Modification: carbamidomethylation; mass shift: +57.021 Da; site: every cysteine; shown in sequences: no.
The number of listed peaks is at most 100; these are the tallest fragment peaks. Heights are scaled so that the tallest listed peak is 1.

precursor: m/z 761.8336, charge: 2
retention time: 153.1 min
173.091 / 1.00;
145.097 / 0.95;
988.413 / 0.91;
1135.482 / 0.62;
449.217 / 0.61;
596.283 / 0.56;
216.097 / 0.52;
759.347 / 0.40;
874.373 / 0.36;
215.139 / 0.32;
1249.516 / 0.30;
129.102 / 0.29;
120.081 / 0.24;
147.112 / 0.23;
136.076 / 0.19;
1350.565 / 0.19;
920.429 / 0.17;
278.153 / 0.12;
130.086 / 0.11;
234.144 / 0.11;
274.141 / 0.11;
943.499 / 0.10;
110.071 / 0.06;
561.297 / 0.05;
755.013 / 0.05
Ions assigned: 120.081 [Imm-F], 129.102 [y1-H2O], 130.086 [y1-NH3], 136.076 [Imm-Y], 145.097 [a2], 147.112 [y1], 173.091 [b2], 216.097 [internal-TN], 274.141 [b3], 278.153 [y2], 449.217 [y4], 596.283 [y5], 759.347 [y6], 874.373 [y7], 988.413 [y8], 1135.482 [y9], 1249.516 [y10], 1350.565 [y11]
Candidate peptides:
#1 TATNFNDYFGNMK, probability 0.99
Modified residues: none
Monoisotopic mass: 1521.6558 Da
Precursor error: -2.1 ppm
Matched intensity: 90%
Protein match: Glutathione hydrolase proenzyme (ggt, Q88E09)
Residues whose order the peaks leave open: T1-A2, G10-N11

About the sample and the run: Sample origin: Pseudomonas putida KT2440. Digestion of the proteins employed trypsin. These spectra were measured on LTQ Orbitrap XL.